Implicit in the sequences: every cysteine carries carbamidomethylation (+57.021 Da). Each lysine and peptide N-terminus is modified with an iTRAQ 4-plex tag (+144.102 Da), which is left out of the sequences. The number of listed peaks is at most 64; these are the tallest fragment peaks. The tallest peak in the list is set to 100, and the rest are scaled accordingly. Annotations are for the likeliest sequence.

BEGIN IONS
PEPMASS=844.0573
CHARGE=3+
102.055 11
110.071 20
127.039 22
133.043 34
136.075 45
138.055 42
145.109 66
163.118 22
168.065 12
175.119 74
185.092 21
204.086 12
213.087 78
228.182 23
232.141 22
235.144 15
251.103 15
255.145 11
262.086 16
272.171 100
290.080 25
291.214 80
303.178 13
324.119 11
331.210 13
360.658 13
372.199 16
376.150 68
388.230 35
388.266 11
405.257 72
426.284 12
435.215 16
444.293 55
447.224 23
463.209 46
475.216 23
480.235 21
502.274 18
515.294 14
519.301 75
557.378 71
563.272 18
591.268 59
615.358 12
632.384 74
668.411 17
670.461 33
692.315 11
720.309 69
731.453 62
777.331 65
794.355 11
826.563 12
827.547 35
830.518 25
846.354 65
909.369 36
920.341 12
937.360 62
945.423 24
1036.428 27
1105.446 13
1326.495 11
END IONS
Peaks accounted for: y(1) at 291.214; y(2) at 405.257; y(3) at 519.301; y(4) at 632.384; y(5) at 731.453; y(6) at 830.518; b(1) at 232.141; b(2) at 303.178; b(3) at 463.209; b(4) at 591.268; b(5) at 720.309; b(6) at 777.331; b(7) at 937.360; b(8) at 1036.428; y(2)-NH3 at 388.230; y(3)-NH3 at 502.274; y(4)-NH3 at 615.358; b(7)-NH3 at 920.341; a(3) at 435.215; a(4) at 563.272; a(5) at 692.315; a(7) at 909.369; int(PD-CO) at 185.092; int(PD) at 213.087; int(CE-CO) at 262.086; int(CE) at 290.080; int(PDY) at 376.150; int(PDYV) at 475.216; Imm-E at 102.055; Imm-C(cam) at 133.043; Imm-Y at 136.075; whole tag at 145.109
Top hit: SACQEGCVCEPDYVVLNNK - 99%
Mods: only the fixed ones
Molecular formula: C99[13C]6H168N28[15N]2O36S3
Monoisotopic mass: 2529.1542 Da
Intensity explained: 61%
Bond coverage: 14 of 18
Measured neutral mass: 2529.150 Da
Termini: one end was not made by the enzyme

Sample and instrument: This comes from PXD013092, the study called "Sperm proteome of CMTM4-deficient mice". The biological material was derived from Mus musculus. Sample details: material: sperm; itraq mix: Cmtm4 knockout and wild type. Proteins were proteolysed with trypsin. Instrument for these spectra: Q Exactive.